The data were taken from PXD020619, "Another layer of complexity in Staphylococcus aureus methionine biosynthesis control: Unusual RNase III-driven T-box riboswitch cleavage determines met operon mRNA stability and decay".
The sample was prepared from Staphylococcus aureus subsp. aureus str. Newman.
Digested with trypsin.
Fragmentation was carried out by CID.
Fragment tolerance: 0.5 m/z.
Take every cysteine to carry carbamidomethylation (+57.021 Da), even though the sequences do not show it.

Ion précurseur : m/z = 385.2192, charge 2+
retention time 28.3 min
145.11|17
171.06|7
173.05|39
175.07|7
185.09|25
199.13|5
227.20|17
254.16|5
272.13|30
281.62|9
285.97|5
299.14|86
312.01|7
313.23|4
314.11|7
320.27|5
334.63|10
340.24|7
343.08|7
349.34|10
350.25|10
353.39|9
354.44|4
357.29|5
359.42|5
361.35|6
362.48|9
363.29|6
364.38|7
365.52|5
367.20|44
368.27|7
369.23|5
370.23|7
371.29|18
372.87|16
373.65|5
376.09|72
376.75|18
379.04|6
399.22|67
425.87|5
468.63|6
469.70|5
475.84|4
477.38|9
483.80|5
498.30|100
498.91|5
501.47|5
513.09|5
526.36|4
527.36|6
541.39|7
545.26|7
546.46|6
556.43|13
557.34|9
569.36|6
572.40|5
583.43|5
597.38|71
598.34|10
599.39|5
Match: TAVNQTK[+8.0142] [80%]
Measured neutral mass: 768.424 Da
Annotation:
145.11|17 = a2
171.06|7 = n/a
173.05|39 = b2
175.07|7 = n/a
185.09|25 = n/a
199.13|5 = n/a
227.20|17 = n/a
254.16|5 = b3-H2O
272.13|30 = b3
281.62|9 = n/a
285.97|5 = n/a
299.14|86 = y5++
312.01|7 = n/a
313.23|4 = n/a
314.11|7 = n/a
320.27|5 = n/a
334.63|10 = y6++
340.24|7 = n/a
343.08|7 = n/a
349.34|10 = n/a
350.25|10 = n/a
353.39|9 = n/a
354.44|4 = n/a
357.29|5 = n/a
359.42|5 = n/a
361.35|6 = n/a
362.48|9 = n/a
363.29|6 = n/a
364.38|7 = n/a
365.52|5 = n/a
367.20|44 = n/a
368.27|7 = n/a
369.23|5 = n/a
370.23|7 = n/a
371.29|18 = n/a
372.87|16 = n/a
373.65|5 = n/a
376.09|72 = prec-H2O++
376.75|18 = n/a
379.04|6 = n/a
399.22|67 = n/a
425.87|5 = n/a
468.63|6 = n/a
469.70|5 = n/a
475.84|4 = n/a
477.38|9 = n/a
483.80|5 = n/a
498.30|100 = y4
498.91|5 = n/a
501.47|5 = n/a
513.09|5 = n/a
526.36|4 = n/a
527.36|6 = n/a
541.39|7 = n/a
545.26|7 = n/a
546.46|6 = n/a
556.43|13 = n/a
557.34|9 = n/a
569.36|6 = n/a
572.40|5 = n/a
583.43|5 = n/a
597.38|71 = y5
598.34|10 = y5 13C
599.39|5 = n/a